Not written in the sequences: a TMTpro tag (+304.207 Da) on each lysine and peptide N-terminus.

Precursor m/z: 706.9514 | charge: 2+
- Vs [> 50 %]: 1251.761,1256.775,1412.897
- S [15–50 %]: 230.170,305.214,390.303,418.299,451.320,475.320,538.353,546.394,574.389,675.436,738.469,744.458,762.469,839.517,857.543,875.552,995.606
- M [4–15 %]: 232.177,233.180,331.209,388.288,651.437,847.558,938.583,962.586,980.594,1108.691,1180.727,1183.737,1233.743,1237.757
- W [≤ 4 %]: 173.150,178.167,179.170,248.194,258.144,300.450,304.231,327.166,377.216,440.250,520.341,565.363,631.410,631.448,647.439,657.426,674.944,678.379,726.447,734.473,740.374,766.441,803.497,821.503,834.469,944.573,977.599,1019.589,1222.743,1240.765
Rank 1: LGVTSISK [99%]
Modifications: only the fixed ones
Formula: C51[13C]14H115N11[15N]4O18
Theoretical neutral mass: 1411.8896 Da
Error: -0.9 ppm
Cleavages seen: 7 of 7
Protein match: Titin (TTN, Q8WZ42)
Protein positions: 27308-27315
Observed mass: 1411.888 Da
Residues the ladder does not order: none
Identified fragments: 451.320 is y1 | 538.353 is y2 | 651.437 is y3 | 738.469 is y4 | 839.517 is y5 | 938.583 is y6 | 995.606 is y7 | 418.299 is b1 | 475.320 is b2 | 574.389 is b3 | 675.436 is b4 | 762.469 is b5 | 875.552 is b6 | 962.586 is b7 | 520.341 is y2-H2O | 821.503 is y5-H2O | 977.599 is y7-H2O | 657.426 is b4-H2O | 744.458 is b5-H2O | 857.543 is b6-H2O | 944.573 is b7-H2O | 390.303 is a1 | 546.394 is a3 | 647.439 is a4 | 734.473 is a5 | 847.558 is a6 | 1412.897 is parent | 258.144 is int GVT | 305.214 is cleaved tag

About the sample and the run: The sample was prepared from Homo sapiens. The proteins had been digested by trypsin. The peptides were measured on Q Exactive HF-X. Peaks come from MaxQuant's processed lists, in which most multiply charged fragments are given as 1+.